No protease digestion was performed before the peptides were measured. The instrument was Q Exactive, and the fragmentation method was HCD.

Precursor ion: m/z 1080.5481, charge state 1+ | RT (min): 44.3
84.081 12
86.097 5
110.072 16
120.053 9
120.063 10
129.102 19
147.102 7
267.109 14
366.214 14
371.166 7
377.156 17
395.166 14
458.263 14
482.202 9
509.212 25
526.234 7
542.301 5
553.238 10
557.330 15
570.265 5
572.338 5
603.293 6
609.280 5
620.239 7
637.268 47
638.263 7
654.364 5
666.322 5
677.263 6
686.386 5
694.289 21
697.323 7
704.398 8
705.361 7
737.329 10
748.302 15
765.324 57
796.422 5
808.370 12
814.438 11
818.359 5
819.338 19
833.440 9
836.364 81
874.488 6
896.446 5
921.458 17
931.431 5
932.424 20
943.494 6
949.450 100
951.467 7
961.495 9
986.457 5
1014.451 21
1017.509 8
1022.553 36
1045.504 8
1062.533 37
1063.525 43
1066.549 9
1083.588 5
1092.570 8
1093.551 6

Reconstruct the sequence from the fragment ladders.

Given a precursor m/z of 1080.5481 and a charge of 1+, the neutral mass equals 1079.541 Da.

y ions, from the C-terminus, starting at water plus a proton (19.018):
y? 572.338: +553.320 = an open gap
y? 686.386: +114.048 = N
y? 814.438: +128.052 = Q
y? 943.494: +129.056 = E
Last y -> MH+ (whole peptide): 137.05 = H

The b ladder begins at 1.007 (a proton) and is read from the N-terminus:
b2 267.109: +266.102 = perhaps E + H (order unknown)
b3 395.166: +128.057 = Q
b4 509.212: +114.046 = N
b5 637.268: +128.056 = Q
b6 694.289: +57.021 = G
b7 765.324: +71.035 = A
b8 836.364: +71.040 = A
b9 949.450: +113.086 = L/I
What is left from the last b ion to MH+ less water: 113.09 = L/I

The matching peptide is HEQNQGAALL; 1079.536 Da is its calculated mass. The ladders do not distinguish L from I.

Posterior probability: 99%
Peak annotations:
86.097 → imm L/I
110.072 → imm H
267.109 → b2
371.166 → int(QNQ)
395.166 → b3
509.212 → b4
572.338 → y6
620.239 → b5-NH3
637.268 → b5
677.263 → b6-NH3
686.386 → y7
694.289 → b6
737.329 → a7
748.302 → b7-NH3
765.324 → b7
808.370 → a8
814.438 → y8
818.359 → b8-H2O
819.338 → b8-NH3
836.364 → b8
921.458 → a9
931.431 → b9-H2O
932.424 → b9-NH3
943.494 → y9
949.450 → b9
1062.533 → precursor-H2O
1063.525 → precursor-NH3